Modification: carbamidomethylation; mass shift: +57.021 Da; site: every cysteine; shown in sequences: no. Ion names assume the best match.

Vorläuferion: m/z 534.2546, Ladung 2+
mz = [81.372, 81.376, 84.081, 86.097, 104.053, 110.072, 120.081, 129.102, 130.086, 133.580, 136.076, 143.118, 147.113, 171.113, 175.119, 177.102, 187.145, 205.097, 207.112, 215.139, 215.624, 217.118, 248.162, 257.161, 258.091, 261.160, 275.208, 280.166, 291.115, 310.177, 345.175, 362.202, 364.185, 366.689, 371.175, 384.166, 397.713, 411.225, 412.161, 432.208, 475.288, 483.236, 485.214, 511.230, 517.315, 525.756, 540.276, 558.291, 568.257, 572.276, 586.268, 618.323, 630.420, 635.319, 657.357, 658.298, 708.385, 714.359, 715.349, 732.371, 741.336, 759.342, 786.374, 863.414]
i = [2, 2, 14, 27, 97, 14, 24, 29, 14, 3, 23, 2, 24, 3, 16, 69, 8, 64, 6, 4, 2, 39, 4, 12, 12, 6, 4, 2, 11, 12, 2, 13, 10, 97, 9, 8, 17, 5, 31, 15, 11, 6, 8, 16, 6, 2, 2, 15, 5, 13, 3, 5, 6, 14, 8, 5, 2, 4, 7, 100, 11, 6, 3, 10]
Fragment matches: 84.08: imm K-NH3, 86.10: imm L/I, 104.05: imm M, 120.08: imm F, 129.10: y1-H2O, 130.09: y1-NH3, 147.11: y1, 177.10: a2, 205.10: b2, 248.16: y2, 258.09: int(PC), 345.18: y3-NH3, 362.20: y3, 366.69: y6++, 371.18: int(PCI), 432.21: y7++, 475.29: y4, 485.21: int(PCIN), 586.27: int(PCINT), 635.32: y5, 714.36: y6-H2O, 715.35: y6-NH3, 732.37: y6, 863.41: y7
Assignment: GFMPCINTK
Posterior probability: 99%
Elemental formula: C46H74N12O13S2
Theoretical neutral mass: 1066.4940 Da
Error: +0.6 ppm
Bond coverage: 7 of 8
Protein match: cystathionine beta-synthase (PSYICH_LOCUS253, A0A9P0G437)

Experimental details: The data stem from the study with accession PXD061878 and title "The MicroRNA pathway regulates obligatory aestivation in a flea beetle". The sample derives from Psylliodes chrysocephalus. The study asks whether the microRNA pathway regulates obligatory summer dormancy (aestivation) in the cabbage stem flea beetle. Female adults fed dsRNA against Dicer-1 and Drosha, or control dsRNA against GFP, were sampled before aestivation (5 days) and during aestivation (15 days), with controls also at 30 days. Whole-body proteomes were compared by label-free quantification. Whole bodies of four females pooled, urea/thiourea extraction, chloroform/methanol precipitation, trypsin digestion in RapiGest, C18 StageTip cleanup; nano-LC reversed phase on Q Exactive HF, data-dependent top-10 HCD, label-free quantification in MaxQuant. Conditions of this sample: material: whole body, adult females (pool of 4). Proteolysis was carried out with trypsin. Frag. method: HCD.